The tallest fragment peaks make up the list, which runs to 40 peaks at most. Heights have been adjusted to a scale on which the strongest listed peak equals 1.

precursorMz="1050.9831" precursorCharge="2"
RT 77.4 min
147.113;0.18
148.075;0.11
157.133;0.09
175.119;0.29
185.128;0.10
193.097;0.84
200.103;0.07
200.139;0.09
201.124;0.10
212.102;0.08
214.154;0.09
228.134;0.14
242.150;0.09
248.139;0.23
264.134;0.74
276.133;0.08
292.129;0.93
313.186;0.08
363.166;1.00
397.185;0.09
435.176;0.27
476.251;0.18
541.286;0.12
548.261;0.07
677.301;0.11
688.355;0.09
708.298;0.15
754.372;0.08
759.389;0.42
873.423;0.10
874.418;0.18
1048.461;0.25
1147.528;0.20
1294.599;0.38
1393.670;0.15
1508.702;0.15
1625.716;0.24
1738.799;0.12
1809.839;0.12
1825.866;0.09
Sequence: (cam)-YAALC(cam)DVFVMDAFGTAHR - 0.40
Ions assigned:
- int AL-CO, 157.133
- y1, 175.119
- int AL, 185.128
- a1, 193.097
- a2, 264.134
- int AFG, 276.133
- b2, 292.129
- b3, 363.166
- b4, 476.251
- y5, 541.286
- y6, 688.355
- y7, 759.389
- y8, 874.418
- y14, 1625.716
- y15, 1738.799
- y16, 1809.839

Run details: Species of origin: Escherichia coli. For digestion, trypsin was used. Setup: Q Exactive, HCD.